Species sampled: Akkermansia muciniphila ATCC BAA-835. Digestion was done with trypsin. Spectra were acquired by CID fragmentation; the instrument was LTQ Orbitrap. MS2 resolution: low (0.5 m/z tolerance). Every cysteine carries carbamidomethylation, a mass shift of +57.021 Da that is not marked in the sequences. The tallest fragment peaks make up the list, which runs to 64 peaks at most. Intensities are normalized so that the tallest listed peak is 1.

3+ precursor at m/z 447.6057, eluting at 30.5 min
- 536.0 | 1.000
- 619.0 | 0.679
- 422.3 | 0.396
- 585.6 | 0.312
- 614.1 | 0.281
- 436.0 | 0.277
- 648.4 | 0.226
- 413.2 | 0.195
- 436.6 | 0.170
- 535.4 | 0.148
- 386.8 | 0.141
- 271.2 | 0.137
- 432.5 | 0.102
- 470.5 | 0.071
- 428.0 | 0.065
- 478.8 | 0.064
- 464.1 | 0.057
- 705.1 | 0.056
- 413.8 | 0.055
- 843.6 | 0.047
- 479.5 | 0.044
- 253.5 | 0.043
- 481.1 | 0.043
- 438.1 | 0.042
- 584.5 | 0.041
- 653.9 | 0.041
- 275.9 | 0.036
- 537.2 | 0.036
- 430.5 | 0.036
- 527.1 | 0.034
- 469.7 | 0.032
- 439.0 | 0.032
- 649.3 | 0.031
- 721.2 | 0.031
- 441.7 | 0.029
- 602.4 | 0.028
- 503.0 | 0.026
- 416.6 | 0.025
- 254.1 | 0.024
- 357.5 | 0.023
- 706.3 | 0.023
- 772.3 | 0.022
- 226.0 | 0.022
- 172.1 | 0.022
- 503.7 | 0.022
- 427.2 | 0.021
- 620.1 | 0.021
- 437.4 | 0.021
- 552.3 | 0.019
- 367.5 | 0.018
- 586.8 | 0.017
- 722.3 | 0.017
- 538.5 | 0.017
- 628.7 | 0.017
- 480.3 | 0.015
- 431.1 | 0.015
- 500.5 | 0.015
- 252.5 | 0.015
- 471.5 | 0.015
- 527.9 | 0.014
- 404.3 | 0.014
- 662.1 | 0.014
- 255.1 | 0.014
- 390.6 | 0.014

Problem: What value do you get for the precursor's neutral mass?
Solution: Result 1339.795 Da; calc: (m/z − 1.00728) × 3.

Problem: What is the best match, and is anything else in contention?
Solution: NGVNLAGLVVTKR
Certainty: 99%
Also possible: n/a

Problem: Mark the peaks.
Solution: 602.4 y5, 386.8 y7++, 843.6 y8, 422.3 y8++, 478.8 y9++, 536.0 y10++, 585.6 y11++, 614.1 y12++, 172.1 b2, 271.2 b3, 413.2 y8-H2O++, 254.1 b3-NH3

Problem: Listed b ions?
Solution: b2 and b3.

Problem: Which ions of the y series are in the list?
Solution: y5, y7, y8, y9, y10, y11 and y12.

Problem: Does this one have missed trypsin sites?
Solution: Cleavage was missed after K12, for a total of 1.

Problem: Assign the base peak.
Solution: m/z 536.0 is identified as y10++, representing the last 10 residues (NLAGLVVTKR), charge 2+.